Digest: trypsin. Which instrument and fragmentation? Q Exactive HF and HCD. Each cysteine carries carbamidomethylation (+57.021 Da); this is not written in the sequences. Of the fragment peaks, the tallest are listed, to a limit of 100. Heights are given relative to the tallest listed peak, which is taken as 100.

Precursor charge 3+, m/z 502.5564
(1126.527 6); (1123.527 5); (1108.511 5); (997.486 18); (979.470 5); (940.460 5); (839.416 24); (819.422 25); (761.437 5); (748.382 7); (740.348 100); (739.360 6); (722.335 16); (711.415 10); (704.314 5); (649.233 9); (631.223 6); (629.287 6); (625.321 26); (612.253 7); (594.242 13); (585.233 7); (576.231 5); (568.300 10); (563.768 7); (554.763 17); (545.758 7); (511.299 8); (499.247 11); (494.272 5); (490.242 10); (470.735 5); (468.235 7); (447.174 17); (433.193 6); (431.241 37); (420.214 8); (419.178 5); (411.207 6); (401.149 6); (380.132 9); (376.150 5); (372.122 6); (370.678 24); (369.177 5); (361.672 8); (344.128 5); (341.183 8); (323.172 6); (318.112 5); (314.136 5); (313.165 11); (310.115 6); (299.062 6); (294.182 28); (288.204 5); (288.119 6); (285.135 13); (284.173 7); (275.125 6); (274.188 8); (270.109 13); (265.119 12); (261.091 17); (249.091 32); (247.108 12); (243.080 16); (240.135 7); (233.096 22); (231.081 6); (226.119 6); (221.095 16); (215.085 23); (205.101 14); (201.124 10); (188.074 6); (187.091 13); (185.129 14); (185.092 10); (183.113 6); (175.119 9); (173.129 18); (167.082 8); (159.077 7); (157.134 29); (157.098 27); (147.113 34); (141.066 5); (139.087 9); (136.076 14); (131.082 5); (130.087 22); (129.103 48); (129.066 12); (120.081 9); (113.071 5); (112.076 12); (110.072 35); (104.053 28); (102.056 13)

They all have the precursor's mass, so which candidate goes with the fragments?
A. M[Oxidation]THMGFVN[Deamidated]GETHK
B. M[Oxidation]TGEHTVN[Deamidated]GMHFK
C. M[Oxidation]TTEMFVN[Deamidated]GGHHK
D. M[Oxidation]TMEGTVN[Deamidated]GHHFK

M[Oxidation]TMEGTVN[Deamidated]GHHFK, listed as D. b and y ions matched in the spectrum: 4 for A, 5 for B, 4 for C and 19 for D.

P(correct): 95%
Peak assignments:
* 102.056 = imm E
* 104.053 = imm M
* 110.072 = imm H
* 120.081 = imm F
* 129.103 = y1-H2O
* 130.087 = y1-NH3
* 131.082 = internal GT-CO
* 141.066 = internal GT-H2O
* 147.113 = y1
* 159.077 = internal GT
* 173.129 = internal TV-CO
* 183.113 = internal TV-H2O
* 185.092 = b2-CH4SO
* 201.124 = internal TV
* 205.101 = internal TM-CO
* 215.085 = internal TM-H2O
* 221.095 = a2
* 231.081 = b2-H2O
* 233.096 = internal TM
* 243.080 = internal ME-H2O
* 249.091 = b2
* 261.091 = internal ME
* 270.109 = internal EGT-H2O
* 275.125 = internal HH
* 285.135 = internal HF
* 288.119 = internal EGT
* 294.182 = y2
* 310.115 = internal N[Deamidated]GH
* 313.165 = y5^2+
* 318.112 = internal MEG
* 370.678 = y6^2+
* 380.132 = b3
* 420.214 = y7^2+
* 431.241 = y3
* 447.174 = internal N[Deamidated]GHH
* 470.735 = y8^2+
* 490.242 = y9-H2O^2+
* 499.247 = y9^2+
* 554.763 = y10-H2O^2+
* 563.768 = y10^2+
* 568.300 = y4
* 625.321 = y5
* 629.287 = y11^2+
* 649.233 = b6-H2O
* 740.348 = y6
* 839.416 = y7
* 940.460 = y8
* 979.470 = y9-H2O
* 997.486 = y9
* 1108.511 = y10-H2O
* 1126.527 = y10